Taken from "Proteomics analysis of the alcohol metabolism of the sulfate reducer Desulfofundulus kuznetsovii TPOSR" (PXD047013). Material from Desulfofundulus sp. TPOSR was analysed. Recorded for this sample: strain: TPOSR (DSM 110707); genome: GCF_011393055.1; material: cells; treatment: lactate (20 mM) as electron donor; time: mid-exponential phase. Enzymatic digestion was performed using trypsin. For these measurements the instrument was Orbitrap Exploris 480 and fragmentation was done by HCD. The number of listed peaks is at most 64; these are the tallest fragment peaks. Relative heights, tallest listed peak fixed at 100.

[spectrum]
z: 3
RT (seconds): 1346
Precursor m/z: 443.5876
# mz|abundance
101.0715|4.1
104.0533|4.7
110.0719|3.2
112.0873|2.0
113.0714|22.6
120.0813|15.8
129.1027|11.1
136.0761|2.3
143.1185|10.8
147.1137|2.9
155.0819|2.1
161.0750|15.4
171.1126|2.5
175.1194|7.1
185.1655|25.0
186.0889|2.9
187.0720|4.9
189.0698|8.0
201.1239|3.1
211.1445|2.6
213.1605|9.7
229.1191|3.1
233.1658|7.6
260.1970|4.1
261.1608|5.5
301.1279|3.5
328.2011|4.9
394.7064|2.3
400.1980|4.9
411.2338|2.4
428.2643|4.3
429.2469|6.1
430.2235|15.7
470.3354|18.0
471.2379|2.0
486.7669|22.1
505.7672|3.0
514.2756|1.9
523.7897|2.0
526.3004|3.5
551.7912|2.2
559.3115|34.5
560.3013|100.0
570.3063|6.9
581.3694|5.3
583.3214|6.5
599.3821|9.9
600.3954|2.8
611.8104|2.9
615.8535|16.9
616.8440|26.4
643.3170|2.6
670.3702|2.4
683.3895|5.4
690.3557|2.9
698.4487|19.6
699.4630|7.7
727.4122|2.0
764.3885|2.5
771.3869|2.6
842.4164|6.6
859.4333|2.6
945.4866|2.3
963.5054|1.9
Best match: MKLLIM[+15.9949]GPPGAGK 70% or M[+15.9949]KLLIMGPPGAGK 15%
Neutral mass: 1327.741 Da
Interpreted peaks, assuming the first: 129.10 y(1)-H2O; 583.32 y(7); 429.25 y(5); 104.05 M immonium; 526.30 y(6); 147.11 y(1)